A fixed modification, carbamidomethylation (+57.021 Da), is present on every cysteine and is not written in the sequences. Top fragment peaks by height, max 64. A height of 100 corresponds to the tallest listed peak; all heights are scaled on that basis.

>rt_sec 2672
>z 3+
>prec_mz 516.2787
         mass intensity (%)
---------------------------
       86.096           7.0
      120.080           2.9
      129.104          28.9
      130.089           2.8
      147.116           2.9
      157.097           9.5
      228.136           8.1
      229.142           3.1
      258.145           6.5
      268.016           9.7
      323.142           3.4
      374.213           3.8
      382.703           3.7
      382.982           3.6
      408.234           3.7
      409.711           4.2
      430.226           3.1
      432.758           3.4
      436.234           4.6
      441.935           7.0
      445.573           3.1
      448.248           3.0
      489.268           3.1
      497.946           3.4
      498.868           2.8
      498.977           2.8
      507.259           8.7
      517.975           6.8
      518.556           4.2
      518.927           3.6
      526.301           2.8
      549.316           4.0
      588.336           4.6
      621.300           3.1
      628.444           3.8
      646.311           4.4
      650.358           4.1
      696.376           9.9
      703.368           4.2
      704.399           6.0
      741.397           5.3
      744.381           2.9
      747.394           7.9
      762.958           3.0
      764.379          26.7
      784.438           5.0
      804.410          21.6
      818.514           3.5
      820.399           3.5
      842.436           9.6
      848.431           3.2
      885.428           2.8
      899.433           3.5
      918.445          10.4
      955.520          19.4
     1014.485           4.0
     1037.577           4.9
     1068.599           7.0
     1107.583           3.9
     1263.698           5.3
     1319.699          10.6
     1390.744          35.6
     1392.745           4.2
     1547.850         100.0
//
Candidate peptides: {"GVAGGHIITSQIEHK": 0.65, "GVAGGHILTSQIEHK": 0.25}
The I/L forms fit the peaks equally well.
Neutral mass: 1545.814 Da
Assigned peaks, taking the likeliest candidate:
mz,ion
86.096,immonium L/I
129.104,a2
130.089,y1-NH3
157.097,b2
228.136,b3
430.226,internal-ITSQ
526.301,y4
741.397,y6
842.436,y7
955.520,y8
1068.599,y9
1319.699,y12
1390.744,y13

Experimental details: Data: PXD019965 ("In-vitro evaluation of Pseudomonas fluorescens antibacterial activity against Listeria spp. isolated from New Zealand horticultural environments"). Taxon: Pseudomonas fluorescens. The digesting enzyme was trypsin. The spectra were recorded on TripleTOF 6600.